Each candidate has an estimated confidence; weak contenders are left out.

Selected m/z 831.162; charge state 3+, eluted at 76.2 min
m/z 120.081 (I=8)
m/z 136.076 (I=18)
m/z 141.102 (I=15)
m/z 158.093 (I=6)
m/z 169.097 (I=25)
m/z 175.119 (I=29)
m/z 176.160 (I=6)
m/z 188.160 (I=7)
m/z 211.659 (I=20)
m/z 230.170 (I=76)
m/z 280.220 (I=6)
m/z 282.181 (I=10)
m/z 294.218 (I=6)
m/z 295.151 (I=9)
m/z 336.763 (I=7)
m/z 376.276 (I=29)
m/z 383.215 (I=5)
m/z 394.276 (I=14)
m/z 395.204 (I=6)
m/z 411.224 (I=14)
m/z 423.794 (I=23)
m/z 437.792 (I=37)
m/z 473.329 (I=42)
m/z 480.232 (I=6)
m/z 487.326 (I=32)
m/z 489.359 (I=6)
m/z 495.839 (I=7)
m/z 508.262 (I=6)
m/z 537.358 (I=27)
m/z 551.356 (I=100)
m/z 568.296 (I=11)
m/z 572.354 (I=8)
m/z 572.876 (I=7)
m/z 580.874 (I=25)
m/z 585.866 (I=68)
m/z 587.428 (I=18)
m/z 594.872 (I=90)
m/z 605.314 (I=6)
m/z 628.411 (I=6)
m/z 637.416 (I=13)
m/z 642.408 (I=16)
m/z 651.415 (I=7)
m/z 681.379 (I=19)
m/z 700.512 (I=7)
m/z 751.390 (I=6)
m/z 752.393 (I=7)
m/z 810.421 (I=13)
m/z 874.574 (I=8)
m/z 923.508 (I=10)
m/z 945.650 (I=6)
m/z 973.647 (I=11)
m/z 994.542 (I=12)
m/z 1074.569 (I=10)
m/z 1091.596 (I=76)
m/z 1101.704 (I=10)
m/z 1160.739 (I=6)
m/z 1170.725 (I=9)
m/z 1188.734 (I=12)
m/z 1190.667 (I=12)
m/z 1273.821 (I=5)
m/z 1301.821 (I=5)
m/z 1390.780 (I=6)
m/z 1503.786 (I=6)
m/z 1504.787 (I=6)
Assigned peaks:
175.119	y1
383.215	y3
568.296	y5
681.379	y6
810.421	y7
923.508	y8
994.542	y9
1091.596	y10
1190.667	y11
1390.780	y13
587.428	b1
294.218	b1(2+)
700.512	b2
394.276	b3(2+)
874.574	b4
437.792	b4(2+)
973.647	b5
487.326	b5(2+)
1101.704	b6
551.356	b6(2+)
1188.734	b7
594.872	b7(2+)
1301.821	b8
651.415	b8(2+)
158.093	y1-NH3
295.151	y2-NH3
480.232	y4-NH3
1074.569	y10-NH3
1170.725	b7-H2O
585.866	b7-H2O(2+)
642.408	b8-H2O(2+)
945.650	a5
1160.739	a7
1273.821	a8
141.102	internal-PA-CO
169.097	internal-PA
282.181	internal-PAL
411.224	internal-PALE
230.170	whole tag
Potential peptides:
- (+229.16)-K(+229.16)ISSVQSIVPALEIANAHR - 0.99
PTMs: a TMT 6/10/11-plex tag on the N-terminus and a TMT 6/10/11-plex tag on K1
Share of listed intensity explained: 73%
Bonds covered: 16 of 18
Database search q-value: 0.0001
From protein: 60 kDa heat shock protein, mitochondrial (Hspd1, P63038)
Observed mass: 2490.464 Da
Order taken from the database: A15-N16, A17-H18

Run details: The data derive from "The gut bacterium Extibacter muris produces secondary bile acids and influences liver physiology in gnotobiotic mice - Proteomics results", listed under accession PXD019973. Derived from Mus musculus. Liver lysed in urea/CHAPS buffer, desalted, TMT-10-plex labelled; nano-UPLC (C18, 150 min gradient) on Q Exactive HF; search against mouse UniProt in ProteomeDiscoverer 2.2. Sample details: material: liver. The enzyme used for digestion was trypsin. The mass spectrometer used for acquisition was Q Exactive HF.